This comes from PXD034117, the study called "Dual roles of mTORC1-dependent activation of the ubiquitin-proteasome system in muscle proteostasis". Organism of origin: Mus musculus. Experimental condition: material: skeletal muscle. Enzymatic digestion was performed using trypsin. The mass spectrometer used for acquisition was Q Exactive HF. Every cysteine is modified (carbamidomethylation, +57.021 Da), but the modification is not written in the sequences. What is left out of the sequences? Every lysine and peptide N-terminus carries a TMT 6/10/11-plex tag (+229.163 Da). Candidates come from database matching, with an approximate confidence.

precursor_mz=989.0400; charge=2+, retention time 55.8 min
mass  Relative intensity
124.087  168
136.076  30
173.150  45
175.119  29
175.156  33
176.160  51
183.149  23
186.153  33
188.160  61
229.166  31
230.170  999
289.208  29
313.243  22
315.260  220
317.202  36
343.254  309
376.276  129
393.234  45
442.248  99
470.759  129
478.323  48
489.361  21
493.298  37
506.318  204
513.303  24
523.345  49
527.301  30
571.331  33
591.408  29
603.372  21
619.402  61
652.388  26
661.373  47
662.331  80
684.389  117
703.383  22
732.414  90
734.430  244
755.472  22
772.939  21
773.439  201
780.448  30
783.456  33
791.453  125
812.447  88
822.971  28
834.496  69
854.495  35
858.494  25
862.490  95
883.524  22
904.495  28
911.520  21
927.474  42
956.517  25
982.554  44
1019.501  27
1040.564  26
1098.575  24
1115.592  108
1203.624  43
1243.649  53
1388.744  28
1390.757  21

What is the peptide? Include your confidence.
IYLDGAPNKDVAQD [high, 99%]

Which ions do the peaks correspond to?
  136.08 imm. Y
  230.17 intact tag
  315.26 a1
  343.25 b1
  478.32 a2
  506.32 b2
  591.41 a3
  619.40 b3
  684.39 int PNKD
  734.43 b4
  773.44 b10(2+)
  783.46 int PNKDV
  791.45 b5
  822.97 b11(2+)
  834.50 a6
  854.50 int PNKDVA
  858.49 b12(2+)
  862.49 b6
  904.50 y6
  1115.59 y8
  1243.65 y10